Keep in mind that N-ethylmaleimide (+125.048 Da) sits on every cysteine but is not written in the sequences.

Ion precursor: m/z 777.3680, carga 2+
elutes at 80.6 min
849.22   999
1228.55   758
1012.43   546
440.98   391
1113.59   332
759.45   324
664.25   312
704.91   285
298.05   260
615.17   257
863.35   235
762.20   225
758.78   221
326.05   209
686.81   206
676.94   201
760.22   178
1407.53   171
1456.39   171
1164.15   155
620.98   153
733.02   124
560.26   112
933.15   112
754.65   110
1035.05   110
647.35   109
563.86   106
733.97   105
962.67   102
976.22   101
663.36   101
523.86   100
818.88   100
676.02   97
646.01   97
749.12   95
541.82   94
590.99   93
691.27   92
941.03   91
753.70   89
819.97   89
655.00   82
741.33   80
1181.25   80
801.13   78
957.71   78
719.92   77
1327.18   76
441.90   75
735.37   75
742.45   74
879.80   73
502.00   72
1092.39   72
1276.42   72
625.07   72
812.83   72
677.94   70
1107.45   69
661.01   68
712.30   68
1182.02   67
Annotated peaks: 298.05 a(2), 326.05 b(2), 440.98 b(3), 441.90 b(3)+i, 523.86 b(4)-18, 541.82 b(4), 615.17 y(5), 704.91 b(5), 719.92 y(11)-18^2, 762.20 y(6), 849.22 y(7), 1012.43 y(8), 1113.59 y(9), 1164.15 b(9)-17, 1181.25 b(9), 1228.55 y(10), 1276.42 b(10)-18, 1407.53 b(11), 1456.39 y(11)
Leading candidate: PCDTYSFNQLIK [confident]
Elemental formula: C70H104N16O22S
Intensity explained: 51%
Backbone bonds with an ion: 9 of 11
Measured neutral mass: 1552.721 Da
Residues the ladder does not order: N8-Q9

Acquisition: Protein cleavage by trypsin. The instrument in this experiment was Orbitrap Fusion Lumos; ions were fragmented by CID. MS2 resolution: low (0.5 m/z tolerance).